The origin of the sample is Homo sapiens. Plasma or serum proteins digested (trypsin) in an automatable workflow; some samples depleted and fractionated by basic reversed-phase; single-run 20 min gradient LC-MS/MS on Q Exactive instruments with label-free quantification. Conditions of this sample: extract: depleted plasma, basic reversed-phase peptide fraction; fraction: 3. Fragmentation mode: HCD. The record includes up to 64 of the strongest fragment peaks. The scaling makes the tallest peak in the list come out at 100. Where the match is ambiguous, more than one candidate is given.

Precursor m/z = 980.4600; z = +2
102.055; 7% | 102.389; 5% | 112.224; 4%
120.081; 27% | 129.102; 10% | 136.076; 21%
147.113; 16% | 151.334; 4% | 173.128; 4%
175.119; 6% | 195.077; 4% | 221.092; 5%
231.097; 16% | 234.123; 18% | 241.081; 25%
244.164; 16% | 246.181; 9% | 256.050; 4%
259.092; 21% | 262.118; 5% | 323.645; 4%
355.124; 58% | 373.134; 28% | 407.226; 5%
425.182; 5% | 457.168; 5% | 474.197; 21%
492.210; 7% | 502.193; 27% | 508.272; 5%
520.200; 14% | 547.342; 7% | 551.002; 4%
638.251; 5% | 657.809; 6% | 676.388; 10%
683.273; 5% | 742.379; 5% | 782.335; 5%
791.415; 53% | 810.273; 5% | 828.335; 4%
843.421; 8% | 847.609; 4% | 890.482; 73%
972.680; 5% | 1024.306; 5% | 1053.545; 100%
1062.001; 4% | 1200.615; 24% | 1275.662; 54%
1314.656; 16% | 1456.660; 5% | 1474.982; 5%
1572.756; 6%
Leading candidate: [Carbamyl]-STREENFYVDETTVVK (confidence 0.90)
Monoisotopic mass: 1958.9222 Da | Bonds covered: 9 of 15 | Species: Homo sapiens | Observed mass: 1958.905 Da | Order taken from the database: S1-E5, T12-V14
Peak labels:
- Imm-E, 102.055
- Imm-F, 120.081
- y1-18, 129.102
- Imm-Y, 136.076
- y1, 147.113
- internal ET, 231.097
- internal NF-28, 234.123
- internal EE-18, 241.081
- y2, 246.181
- internal EE, 259.092
- internal NF, 262.118
- internal EEN-18, 355.124
- internal EEN, 373.134
- internal NFY, 425.182
- internal EENF, 520.200
- y5, 547.342
- y6, 676.388
- y7, 791.415
- y8, 890.482
- y9, 1053.545
- y10, 1200.615
- y11, 1314.656